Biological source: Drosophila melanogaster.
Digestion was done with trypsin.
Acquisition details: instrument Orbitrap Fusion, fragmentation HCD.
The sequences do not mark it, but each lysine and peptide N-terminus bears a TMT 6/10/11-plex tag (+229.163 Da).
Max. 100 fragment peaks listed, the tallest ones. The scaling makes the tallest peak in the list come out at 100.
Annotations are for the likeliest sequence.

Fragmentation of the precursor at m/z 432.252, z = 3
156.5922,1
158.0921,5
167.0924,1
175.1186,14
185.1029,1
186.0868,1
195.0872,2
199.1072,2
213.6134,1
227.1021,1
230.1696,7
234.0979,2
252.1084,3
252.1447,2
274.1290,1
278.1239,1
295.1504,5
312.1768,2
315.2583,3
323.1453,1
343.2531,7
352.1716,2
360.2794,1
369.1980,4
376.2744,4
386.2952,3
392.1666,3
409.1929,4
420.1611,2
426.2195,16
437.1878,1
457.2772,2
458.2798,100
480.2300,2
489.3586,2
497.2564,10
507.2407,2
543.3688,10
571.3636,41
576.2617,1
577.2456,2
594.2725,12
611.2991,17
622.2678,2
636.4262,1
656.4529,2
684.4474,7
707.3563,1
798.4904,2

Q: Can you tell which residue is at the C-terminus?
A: Arginine [R].

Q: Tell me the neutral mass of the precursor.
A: 1293.734 Da, from (m/z − 1.00728) × 3.

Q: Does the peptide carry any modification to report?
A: No, none to report.

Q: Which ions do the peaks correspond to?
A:
175.1186	y1
312.1768	y2
156.5922	y2^2+
369.1980	y3
185.1029	y3^2+
426.2195	y4
213.6134	y4^2+
497.2564	y5
611.2991	y6
343.2531	b1
458.2798	b2
571.3636	b3
684.4474	b4
798.4904	b5
158.0921	y1-NH3
295.1504	y2-NH3
352.1716	y3-NH3
409.1929	y4-NH3
480.2300	y5-NH3
594.2725	y6-NH3
707.3563	y7-NH3
315.2583	a1
543.3688	a3
656.4529	a4
167.0924	internal-GH-CO
186.0868	internal-NA
195.0872	internal-GH
252.1084	internal-GGH
323.1453	internal-AGGH
230.1696	whole tag

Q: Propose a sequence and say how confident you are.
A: LDLINAGGHR 99%

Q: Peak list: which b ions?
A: b1, b2, b3, b4 and b5.

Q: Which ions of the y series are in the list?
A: y1, y2, y3, y4, y5 and y6.